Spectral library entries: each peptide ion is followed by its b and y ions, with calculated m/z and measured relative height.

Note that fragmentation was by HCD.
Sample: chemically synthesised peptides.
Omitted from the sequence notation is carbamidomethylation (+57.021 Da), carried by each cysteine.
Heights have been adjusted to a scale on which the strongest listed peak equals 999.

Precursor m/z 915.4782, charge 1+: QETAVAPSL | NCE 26
219.134 50 y2
258.108 240 b2
316.187 629 y3
359.156 140 b3
387.224 659 y4
430.193 440 b4
486.292 60 y5
529.262 659 b5
600.299 999 b6
658.377 60 y7
697.352 30 b7
784.384 40 b8

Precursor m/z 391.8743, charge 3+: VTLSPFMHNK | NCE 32
147.113 110 y1
201.123 490 b2
261.156 529 y2
338.665 60 y5(2+)
387.192 999 y6(2+)
398.215 789 y3
401.239 30 b4
430.708 230 y7(2+)
529.255 679 y4
676.324 649 y5
773.376 699 y6
860.408 420 y7

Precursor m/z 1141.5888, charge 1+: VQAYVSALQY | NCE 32
228.134 569 b2
299.171 999 b3
310.140 170 y2
423.224 60 y3
462.235 719 b4
494.261 20 y4
561.303 150 b5
581.293 30 y5
648.335 70 b6
680.361 50 y6
719.372 210 b7
832.456 110 b8

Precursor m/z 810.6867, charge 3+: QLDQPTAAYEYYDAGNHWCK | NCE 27
147.113 40 y1
242.150 90 b2
307.143 60 y2
357.177 180 b3
436.695 60 y7(2+)
485.235 50 b4
493.223 50 y3
494.209 40 y8(2+)
575.740 10 y9(2+)
630.282 20 y4
657.272 60 y10(2+)
721.793 40 y11(2+)
744.325 20 y5
801.346 140 y6
803.325 110 y12(2+)
825.410 40 b8
838.844 130 y13(2+)
872.383 100 y7
874.362 120 y14(2+)
924.886 70 y15(2+)
973.412 999 y16(2+)
987.410 120 y8
1037.442 50 y17(2+)
1094.955 160 y18(2+)
1117.516 10 b10
1150.474 130 y9
1151.497 80 y19(2+)
1313.537 90 y10
1442.579 50 y11
1605.643 40 y12

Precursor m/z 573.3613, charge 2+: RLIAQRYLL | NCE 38
132.102 172 y1
245.186 226 y2
270.192 75 b2
291.690 64 b5(2+)
369.740 945 b6(2+)
383.277 430 b3
451.272 258 b7(2+)
454.314 451 b4
507.814 140 b8(2+)
564.350 215 y4
582.372 430 b5
692.409 107 y5
763.446 752 y6
876.530 999 y7
989.614 730 y8

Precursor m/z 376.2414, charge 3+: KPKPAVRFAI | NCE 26
132.102 210 y1
203.139 30 y2
226.155 509 b2
303.192 20 y5(2+)
354.250 30 b3
387.237 260 y7(2+)
389.258 40 b7(2+)
451.285 90 y8(2+)
462.793 30 b8(2+)
498.311 420 b9(2+)
499.811 410 y9(2+)
506.309 170 y4
522.340 10 b5
605.377 160 y5
676.414 100 y6
773.467 999 y7

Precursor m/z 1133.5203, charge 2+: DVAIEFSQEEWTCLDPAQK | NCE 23
147.113 30 y1
275.171 60 y2
286.140 270 b3
399.224 240 b4
443.261 999 y4
528.266 280 b5
558.288 460 y5
671.372 130 y6
675.335 240 b6
762.367 130 b7
831.403 360 y7
869.891 40 y14(2+)
890.425 140 b8
932.451 500 y8
934.412 70 y15(2+)
990.954 120 y16(2+)
1019.468 270 b9
1026.473 120 y17(2+)
1118.530 380 y9
1247.573 260 y10
1334.590 180 b11
1376.615 170 y11
1435.638 60 b12
1504.674 110 y12
1591.706 160 y13
1708.752 50 b14
1738.774 40 y14
1823.779 50 b15